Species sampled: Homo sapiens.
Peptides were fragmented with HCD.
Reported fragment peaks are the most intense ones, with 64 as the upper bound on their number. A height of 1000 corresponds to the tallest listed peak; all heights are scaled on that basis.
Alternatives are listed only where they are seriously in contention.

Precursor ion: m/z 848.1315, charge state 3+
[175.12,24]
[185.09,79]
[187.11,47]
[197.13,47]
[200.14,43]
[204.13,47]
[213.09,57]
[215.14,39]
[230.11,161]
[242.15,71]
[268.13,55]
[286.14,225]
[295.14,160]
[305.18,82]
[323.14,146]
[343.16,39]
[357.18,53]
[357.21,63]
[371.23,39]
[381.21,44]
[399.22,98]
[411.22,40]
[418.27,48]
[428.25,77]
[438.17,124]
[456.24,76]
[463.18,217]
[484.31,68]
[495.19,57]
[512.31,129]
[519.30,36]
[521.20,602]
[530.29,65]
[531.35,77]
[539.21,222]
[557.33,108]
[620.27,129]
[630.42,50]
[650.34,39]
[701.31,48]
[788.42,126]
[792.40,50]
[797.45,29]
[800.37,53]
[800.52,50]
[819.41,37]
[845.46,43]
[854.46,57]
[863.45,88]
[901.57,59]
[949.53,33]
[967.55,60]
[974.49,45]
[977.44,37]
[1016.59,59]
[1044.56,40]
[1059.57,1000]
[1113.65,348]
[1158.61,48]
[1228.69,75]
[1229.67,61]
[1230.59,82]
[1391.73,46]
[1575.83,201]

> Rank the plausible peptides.
GLDVAPSTLLPSYDPDTGLVLLTGK
Estimated probability: 0.98

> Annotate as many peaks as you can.
187.11 -> y(2)-NH3 | 204.13 -> y(2) | 268.13 -> b(3)-H2O | 286.14 -> b(3) | 305.18 -> y(3) | 357.18 -> APST internal | 371.23 -> TGLV internal | 399.22 -> LDVA internal | 418.27 -> y(4) | 428.25 -> a(5) | 456.24 -> b(5) | 463.18 -> PSYD internal | 512.31 -> PSTLL internal | 531.35 -> y(5) | 557.33 -> y(11)²⁺ | 630.42 -> y(6) | 788.42 -> y(15)²⁺ | 800.52 -> y(8) | 854.46 -> b(9) | 901.57 -> y(9) | 949.53 -> b(10)-H2O | 967.55 -> b(10) | 1016.59 -> y(10) | 1113.65 -> y(11) | 1391.73 -> y(13) | 1575.83 -> y(15)

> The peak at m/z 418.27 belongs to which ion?
m/z 418.27 is labelled y(4), which refers to the last 4 residues (LTGK), charge 1+.